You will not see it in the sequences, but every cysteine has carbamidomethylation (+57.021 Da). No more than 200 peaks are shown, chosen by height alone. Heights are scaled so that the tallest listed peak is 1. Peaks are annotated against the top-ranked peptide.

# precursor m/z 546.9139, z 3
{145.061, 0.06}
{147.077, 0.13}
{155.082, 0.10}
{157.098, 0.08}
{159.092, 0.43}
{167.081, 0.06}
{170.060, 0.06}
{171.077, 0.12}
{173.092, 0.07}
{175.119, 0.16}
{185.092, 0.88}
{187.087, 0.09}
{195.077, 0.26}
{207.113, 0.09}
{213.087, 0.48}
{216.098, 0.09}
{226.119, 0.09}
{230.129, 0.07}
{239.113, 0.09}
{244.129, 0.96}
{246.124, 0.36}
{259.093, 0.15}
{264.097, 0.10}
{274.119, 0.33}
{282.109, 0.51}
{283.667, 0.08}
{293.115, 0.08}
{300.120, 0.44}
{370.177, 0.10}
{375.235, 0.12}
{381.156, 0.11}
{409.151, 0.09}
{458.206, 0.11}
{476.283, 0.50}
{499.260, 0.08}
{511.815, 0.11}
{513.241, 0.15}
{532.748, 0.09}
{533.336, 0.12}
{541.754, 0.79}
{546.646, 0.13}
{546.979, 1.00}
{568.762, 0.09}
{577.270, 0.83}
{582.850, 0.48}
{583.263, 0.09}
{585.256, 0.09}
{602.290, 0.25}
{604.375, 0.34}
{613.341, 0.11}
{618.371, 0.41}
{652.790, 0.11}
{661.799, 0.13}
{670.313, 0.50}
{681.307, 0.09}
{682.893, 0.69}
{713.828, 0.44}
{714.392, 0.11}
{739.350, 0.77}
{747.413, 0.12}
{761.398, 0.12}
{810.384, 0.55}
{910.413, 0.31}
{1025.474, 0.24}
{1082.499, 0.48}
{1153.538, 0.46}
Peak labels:
y1: 147.077
y2: 244.129
y5: 602.290
y6: 739.350
y6^2: 370.177
y7: 810.384
y9: 1025.474
y9^2: 513.241
y10: 1082.499
y10^2: 541.754
y11: 1153.538
y11^2: 577.270
y12^2: 670.313
y13^2: 713.828
b2: 213.087
b3: 300.120
y2-H2O: 226.119
y10-H2O^2: 532.748
y11-NH3^2: 568.762
y12-NH3^2: 661.799
b2-H2O: 195.077
b3-H2O: 282.109
a2: 185.092
internal GS: 145.061
internal SQ: 216.098
internal SW-CO: 246.124
internal SW: 274.119
imm. W: 159.092
Rank 1: DPSWAGSQAHRDSPQ
P(correct): 0.99
Modifications: none; Elemental formula: C68H99N23O25; Calculated monoisotopic mass: 1637.7182 Da; Share of listed intensity explained: 61%; Bonds covered: 10 of 14; Protein: Epithelial-stromal interaction protein 1 (Epsti1, Q8VDI1); Residues: 224-238; Organism: Mus musculus; Precursor neutral mass: 1637.720 Da

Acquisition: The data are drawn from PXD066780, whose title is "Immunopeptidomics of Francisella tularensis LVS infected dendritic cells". Enzyme field: none; sample not digested. Measurements were performed with Q Exactive as the instrument.